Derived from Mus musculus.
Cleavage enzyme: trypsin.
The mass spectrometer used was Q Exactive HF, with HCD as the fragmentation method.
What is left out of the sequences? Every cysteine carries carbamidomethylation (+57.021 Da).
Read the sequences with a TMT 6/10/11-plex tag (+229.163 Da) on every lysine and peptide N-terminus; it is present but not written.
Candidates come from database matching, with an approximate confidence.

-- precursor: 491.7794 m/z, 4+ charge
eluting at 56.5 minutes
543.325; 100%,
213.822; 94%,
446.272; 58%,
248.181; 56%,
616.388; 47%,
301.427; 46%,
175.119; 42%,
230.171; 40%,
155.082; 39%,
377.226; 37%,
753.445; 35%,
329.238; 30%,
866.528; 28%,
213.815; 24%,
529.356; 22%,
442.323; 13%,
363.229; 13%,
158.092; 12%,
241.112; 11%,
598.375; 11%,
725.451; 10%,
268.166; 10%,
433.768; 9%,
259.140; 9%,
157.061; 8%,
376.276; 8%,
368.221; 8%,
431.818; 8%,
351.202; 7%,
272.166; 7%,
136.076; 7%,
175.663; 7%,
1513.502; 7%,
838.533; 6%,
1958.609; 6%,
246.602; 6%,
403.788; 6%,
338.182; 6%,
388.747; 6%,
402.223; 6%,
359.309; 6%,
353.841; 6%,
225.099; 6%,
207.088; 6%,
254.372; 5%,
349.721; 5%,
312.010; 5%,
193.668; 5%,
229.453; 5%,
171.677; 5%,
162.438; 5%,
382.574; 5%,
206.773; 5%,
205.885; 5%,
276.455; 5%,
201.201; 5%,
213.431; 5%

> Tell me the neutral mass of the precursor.
The calculation (m/z − 1.00728) × 4 returns 1963.088 Da.

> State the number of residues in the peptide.
It has 16 residues.

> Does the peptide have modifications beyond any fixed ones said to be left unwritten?
Negative.

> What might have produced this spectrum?
VLSSHLMHSSLPGLTR 0.99

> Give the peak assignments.
y1 175.119, y4 446.272, y5 543.325, y5^2 272.166, b1 329.238, b2 442.323, b3 529.356, b4 616.388, b5 753.445, b5^2 377.226, b6 866.528, b6^2 433.768, y1-NH3 158.092, y2-NH3 259.140, b4-H2O 598.375, b5-H2O^2 368.221, a5 725.451, a6 838.533, PG internal 155.082, SH-H2O internal 207.088, SH internal 225.099, LPG internal 268.166, SHL internal 338.182, tag ion 230.171